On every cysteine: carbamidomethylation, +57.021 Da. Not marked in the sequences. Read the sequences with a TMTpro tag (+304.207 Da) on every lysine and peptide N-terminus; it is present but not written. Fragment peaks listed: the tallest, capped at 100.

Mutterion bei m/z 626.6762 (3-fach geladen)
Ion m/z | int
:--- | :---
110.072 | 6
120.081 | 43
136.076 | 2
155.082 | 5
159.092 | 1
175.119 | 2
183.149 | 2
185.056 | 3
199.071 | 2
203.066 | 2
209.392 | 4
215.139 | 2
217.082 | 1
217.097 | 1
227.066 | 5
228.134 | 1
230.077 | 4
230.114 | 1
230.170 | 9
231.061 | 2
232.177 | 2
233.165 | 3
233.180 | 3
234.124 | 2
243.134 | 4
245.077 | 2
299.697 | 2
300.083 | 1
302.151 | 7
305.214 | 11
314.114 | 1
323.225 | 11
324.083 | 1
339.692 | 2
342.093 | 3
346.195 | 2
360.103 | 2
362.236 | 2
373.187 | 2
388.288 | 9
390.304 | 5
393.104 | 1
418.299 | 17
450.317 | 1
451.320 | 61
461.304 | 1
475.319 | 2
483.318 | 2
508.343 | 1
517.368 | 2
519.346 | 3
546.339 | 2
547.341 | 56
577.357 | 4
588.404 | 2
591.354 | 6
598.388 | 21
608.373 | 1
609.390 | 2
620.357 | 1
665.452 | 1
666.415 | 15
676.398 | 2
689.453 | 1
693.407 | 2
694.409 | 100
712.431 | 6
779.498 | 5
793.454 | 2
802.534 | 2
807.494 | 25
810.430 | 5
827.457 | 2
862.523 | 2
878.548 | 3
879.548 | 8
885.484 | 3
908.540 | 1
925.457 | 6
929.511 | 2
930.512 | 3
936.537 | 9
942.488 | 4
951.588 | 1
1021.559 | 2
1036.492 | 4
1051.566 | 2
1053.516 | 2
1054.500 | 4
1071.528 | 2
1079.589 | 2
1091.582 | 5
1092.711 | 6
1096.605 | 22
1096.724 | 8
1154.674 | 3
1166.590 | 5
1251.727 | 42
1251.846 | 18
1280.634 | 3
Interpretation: LEFIEDDNFK
Confidence in the match: very high
Chemical formula: C74[13C]14H134N14[15N]4O26
Matched intensity: 63%
Bond coverage: 9 of 9
Species: Python bivittatus
Measured neutral mass: 1877.007 Da
Identified fragments:
- immonium F, 120.08
- int. DD-CO, 203.07
- int. IE-CO, 215.14
- int. ED-CO, 217.08
- int. ED-H2O, 227.07
- int. DN, 230.08
- int. DD, 231.06
- int. IE, 243.13
- int. ED, 245.08
- y2^2+, 299.70
- tag ion, 305.21
- int. EDD-H2O, 342.09
- int. EDD, 360.10
- a1, 390.30
- b1, 418.30
- y1, 451.32
- a2, 519.35
- b2, 547.34
- y2, 598.39
- a3, 666.42
- b3-H2O, 676.40
- b3, 694.41
- y3, 712.43
- a4, 779.50
- b4, 807.49
- y4-NH3, 810.43
- y4, 827.46
- a5, 908.54
- y5-NH3, 925.46
- b5, 936.54
- y5, 942.49
- b6, 1051.57
- y6-H2O, 1053.52
- y6-NH3, 1054.50
- y6, 1071.53
- b7, 1166.59
- b8, 1280.63

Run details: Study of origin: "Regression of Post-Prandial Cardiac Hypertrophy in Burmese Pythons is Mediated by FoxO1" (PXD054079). Sample from Python bivittatus. Conditions of this sample: material: heart ventricle tissue; mixed: pooled feeding timepoints (TMT multiplex). Proteins were cut into peptides with trypsin. Note that the instrument was Q Exactive HF-X. Peaks come from MaxQuant's processed lists, in which most multiply charged fragments are given as 1+.